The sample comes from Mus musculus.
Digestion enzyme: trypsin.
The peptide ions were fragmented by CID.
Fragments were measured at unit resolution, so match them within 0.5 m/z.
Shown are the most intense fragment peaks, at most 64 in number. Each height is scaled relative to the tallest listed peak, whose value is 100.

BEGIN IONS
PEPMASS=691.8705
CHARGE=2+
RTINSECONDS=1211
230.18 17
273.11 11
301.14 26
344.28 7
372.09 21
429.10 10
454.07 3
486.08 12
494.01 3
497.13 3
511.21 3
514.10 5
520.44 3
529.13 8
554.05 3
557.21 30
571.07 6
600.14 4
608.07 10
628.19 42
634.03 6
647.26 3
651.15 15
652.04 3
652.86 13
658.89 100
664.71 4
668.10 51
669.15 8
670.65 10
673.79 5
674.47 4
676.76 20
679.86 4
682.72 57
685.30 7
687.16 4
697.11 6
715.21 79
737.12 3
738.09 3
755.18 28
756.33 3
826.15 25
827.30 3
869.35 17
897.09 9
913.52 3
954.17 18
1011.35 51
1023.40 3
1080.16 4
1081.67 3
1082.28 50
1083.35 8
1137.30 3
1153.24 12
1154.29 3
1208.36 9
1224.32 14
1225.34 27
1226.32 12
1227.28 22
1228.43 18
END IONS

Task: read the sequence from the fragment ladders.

Neutral precursor mass: 1381.726 Da, from m/z 691.8705 at charge 2+.

In the y series, reading runs from the C-terminus and begins at water plus a proton (19.018):
y? 514.10: +495.08 = residues left unassigned
y? 571.07: +56.97 = G
y? 668.10: +97.03 = P
y? 755.18: +87.08 = S
y? 826.15: +70.97 = A
y? 897.09: +70.94 = A
y? 954.17: +57.08 = G
y? 1011.35: +57.18 = G
y? 1082.28: +70.93 = A
The gap from the last y ion to the whole peptide (MH+) is 300.45, which corresponds to A with the terminal +229.16

The b series goes from the N-terminus, and its starting value is a proton (1.007):
b1 301.14: +300.13 = A with the terminal +229.16
b2 372.09: +70.95 = A
b3 429.10: +57.01 = G
b4 486.08: +56.98 = G
b5 557.21: +71.13 = A
b6 628.19: +70.98 = A
b7 715.21: +87.02 = S
b9 869.35: +154.14 = a gap (could be G + P, in either order)
b11 1023.40: +154.05 = a gap (could be G + P, in either order)
b? 1137.30: +113.90 = a mass that would fit N, or G + G
b? 1208.36: +71.06 = A
Last b ion to MH+ minus water: 156.36 = R

That gives (tmt)-AAGGAASPG[154.05][113.90]AR; these steps do not settle the rest.

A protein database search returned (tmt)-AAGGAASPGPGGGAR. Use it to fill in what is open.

Gap 154.05 -> PG (154.074)
Gap 113.90 -> GG (114.043)
Whole peptide: calculated 1381.727 Da, measured 1381.726.

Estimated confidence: very strong, 99%
What each peak is: {"a1": 273.11, "b1": 301.14, "a2": 344.28, "b2": 372.09, "b3": 429.10, "b4": 486.08, "y6": 514.10, "a5": 529.13, "y7-NH3": 554.05, "b5": 557.21, "y7": 571.07, "a6": 600.14, "b6": 628.19, "y8-NH3": 651.15, "y8-NH3 iso1": 652.04, "y8": 668.10, "y8 iso1": 669.15, "precursor-H2O++": 682.72, "a7": 687.16, "b7-H2O": 697.11, "b7": 715.21, "y9-H2O": 737.12, "y9-NH3": 738.09, "y9": 755.18, "y9 iso1": 756.33, "y10": 826.15, "y10 iso1": 827.30, "b9": 869.35, "y11": 897.09, "y12": 954.17, "y13": 1011.35, "b11": 1023.40, "y14": 1082.28, "y14 iso1": 1083.35, "b13": 1137.30, "b14": 1208.36}